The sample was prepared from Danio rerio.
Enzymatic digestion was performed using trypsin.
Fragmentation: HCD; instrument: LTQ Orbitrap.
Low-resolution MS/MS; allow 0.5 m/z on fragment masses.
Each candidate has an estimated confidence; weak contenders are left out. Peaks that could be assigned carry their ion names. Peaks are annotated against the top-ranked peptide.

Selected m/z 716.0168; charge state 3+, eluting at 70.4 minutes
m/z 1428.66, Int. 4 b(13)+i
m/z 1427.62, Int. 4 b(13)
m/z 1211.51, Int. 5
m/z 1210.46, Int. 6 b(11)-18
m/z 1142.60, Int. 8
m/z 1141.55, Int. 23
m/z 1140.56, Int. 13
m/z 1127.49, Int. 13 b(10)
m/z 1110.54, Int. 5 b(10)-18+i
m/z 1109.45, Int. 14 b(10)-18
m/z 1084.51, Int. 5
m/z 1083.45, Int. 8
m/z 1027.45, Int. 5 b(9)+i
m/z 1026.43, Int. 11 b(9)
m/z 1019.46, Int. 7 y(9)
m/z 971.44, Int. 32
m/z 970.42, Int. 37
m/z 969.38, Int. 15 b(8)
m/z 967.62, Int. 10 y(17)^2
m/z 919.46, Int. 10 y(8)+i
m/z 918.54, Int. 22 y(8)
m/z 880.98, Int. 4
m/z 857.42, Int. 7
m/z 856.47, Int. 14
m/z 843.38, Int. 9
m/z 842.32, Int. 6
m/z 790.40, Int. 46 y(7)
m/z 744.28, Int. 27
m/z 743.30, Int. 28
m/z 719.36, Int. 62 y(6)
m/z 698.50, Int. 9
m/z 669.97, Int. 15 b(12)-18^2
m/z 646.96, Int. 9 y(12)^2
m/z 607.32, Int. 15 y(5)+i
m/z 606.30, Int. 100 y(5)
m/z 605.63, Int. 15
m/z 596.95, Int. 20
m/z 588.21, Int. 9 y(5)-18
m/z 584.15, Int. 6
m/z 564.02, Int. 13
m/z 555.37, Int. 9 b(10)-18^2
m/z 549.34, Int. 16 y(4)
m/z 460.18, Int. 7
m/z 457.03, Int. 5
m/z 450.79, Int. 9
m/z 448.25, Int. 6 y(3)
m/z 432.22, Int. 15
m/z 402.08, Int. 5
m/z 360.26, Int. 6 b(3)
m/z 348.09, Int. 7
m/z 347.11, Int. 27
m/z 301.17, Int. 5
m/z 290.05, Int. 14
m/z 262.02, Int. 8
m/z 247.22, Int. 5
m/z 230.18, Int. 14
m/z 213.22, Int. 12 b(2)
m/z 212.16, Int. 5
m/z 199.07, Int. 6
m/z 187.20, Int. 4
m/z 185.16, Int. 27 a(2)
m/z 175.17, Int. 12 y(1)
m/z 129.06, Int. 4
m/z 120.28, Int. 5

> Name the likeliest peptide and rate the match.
{"LVFDHQNDGTTQALGTC(cam)LR": "99%"}